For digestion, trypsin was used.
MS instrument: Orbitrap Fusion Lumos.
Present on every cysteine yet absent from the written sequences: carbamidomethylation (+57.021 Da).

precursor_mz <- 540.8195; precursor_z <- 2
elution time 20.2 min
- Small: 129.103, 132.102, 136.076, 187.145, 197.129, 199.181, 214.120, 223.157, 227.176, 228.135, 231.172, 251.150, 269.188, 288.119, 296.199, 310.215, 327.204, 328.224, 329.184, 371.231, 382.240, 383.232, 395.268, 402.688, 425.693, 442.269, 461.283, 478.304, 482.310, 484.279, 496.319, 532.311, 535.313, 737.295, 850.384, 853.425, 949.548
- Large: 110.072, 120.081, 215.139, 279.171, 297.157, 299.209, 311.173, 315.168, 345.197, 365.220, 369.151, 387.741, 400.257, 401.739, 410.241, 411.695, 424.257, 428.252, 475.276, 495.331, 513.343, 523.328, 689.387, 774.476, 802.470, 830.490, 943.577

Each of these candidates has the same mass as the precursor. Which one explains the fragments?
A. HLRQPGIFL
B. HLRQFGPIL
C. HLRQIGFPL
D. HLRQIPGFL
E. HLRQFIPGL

A - HLRQPGIFL.

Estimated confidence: near certain
Annotation: 802.470 (b7+), 120.081 (Imm-F), 401.739 (b7++), 345.197 (b6++), 279.171 (y2+), 475.276 (b8++), 774.476 (a7+), 830.490 (y7+), 689.387 (b6+), 110.072 (Imm-H), 943.577 (y8+), 223.157 (a2+), 132.102 (y1+), 251.150 (b2+), 949.548 (b8+), 535.313 (b4+), 532.311 (precursor-NH3++)